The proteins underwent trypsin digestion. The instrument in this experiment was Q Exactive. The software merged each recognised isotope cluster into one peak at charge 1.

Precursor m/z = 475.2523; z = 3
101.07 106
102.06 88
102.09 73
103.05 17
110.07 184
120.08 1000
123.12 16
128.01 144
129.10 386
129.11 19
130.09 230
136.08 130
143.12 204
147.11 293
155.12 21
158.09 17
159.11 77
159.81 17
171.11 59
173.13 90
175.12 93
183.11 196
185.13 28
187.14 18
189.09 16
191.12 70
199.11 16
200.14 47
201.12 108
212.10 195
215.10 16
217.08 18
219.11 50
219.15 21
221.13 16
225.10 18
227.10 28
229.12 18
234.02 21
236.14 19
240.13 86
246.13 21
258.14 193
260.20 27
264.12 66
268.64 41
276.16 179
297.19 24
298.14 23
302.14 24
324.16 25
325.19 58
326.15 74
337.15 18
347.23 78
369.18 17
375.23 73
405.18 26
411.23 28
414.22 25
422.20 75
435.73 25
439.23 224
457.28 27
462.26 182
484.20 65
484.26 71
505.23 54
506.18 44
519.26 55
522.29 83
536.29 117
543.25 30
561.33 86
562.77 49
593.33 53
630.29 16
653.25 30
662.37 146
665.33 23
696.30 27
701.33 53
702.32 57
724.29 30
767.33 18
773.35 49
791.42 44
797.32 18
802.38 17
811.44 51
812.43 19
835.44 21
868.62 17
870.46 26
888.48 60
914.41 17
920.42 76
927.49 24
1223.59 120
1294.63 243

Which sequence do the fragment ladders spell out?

The precursor at m/z 475.2523, charge 3+, has a neutral mass of 1422.735 Da.

y ions, from the C-terminus, starting at water plus a proton (19.018):
y1 147.11: +128.09 = K
y2 260.20: +113.09 = L/I
y3 347.23: +87.03 = S
y4 462.26: +115.03 = D
y5 561.33: +99.07 = V
y6 662.37: +101.04 = T
y7 791.42: +129.05 = E
y8 888.48: +97.06 = P
From the end of the y ladder to the whole peptide (MH+): 535.26 = residues left unassigned

The b series goes from the N-terminus, and its starting value is a proton (1.007):
b2 212.10: +211.09 = a gap that may be N + P (this step gives no order)
b3 326.15: +114.05 = N
b4 439.23: +113.08 = L/I
b5 536.29: +97.06 = P

Together the steps give [211.09 Da]NLPPETVDSLK, with each open stretch written as its mass. Mass does not tell L from I, so L stands for either.

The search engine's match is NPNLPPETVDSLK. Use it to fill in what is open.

- NP: calculated 211.096, observed 211.09
Whole peptide: calculated 1422.735 Da, measured 1422.735.

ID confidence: 99%
Fragment matches: E immonium 102.06, y1-H2O+ 129.10, y1-NH3+ 130.09, y1+ 147.11, b2+ 212.10, y2+ 260.20, internal VDS 302.14, internal PPE 324.16, internal PNL 325.19, b3+ 326.15, y3+ 347.23, a4+ 411.23, b4-NH3+ 422.20, y8-H2O++ 435.73, b4+ 439.23, y4+ 462.26, y9-H2O++ 484.26, b5-NH3+ 519.26, b5+ 536.29, y5+ 561.33, y6+ 662.37, y7+ 791.42, y8-H2O+ 870.46, y8+ 888.48